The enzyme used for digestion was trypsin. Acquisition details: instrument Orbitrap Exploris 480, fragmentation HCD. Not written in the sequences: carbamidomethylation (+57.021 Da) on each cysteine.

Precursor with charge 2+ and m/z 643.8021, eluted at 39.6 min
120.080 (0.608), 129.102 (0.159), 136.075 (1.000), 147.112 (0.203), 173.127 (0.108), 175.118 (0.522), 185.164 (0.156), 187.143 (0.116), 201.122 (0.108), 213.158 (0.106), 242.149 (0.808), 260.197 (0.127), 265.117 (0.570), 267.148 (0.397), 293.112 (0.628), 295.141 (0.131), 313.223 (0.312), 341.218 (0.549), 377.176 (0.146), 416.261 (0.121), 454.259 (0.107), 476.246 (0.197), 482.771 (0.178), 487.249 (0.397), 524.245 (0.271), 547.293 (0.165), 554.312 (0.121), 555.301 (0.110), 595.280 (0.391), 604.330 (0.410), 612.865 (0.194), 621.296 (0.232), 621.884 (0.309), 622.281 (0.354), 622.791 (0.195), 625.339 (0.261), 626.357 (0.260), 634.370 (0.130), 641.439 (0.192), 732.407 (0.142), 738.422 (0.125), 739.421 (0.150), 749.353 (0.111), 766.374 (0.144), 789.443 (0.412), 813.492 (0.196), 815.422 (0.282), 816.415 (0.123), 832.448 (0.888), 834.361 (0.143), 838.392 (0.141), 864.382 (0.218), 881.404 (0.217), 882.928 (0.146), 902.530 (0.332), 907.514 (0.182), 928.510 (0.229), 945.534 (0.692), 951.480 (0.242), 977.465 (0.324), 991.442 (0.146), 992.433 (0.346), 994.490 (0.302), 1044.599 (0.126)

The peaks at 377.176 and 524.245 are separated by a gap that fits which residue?
The residue mass of phenylalanine (F) is 147.068, which matches the gap of 147.069.

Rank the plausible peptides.
1. YELDK(carb)AFSDR: strong, 90%

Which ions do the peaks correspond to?
F immonium at 120.080 | Y immonium at 136.075 | y1 at 175.118 | a2 at 265.117 | b2 at 293.112 | y3 at 377.176 | y4 at 524.245 | y5 at 595.280 | y6-NH3 at 749.353 | y6 at 766.374 | y7-NH3 at 864.382 | y7 at 881.404 | y8-NH3 at 977.465 | y8 at 994.490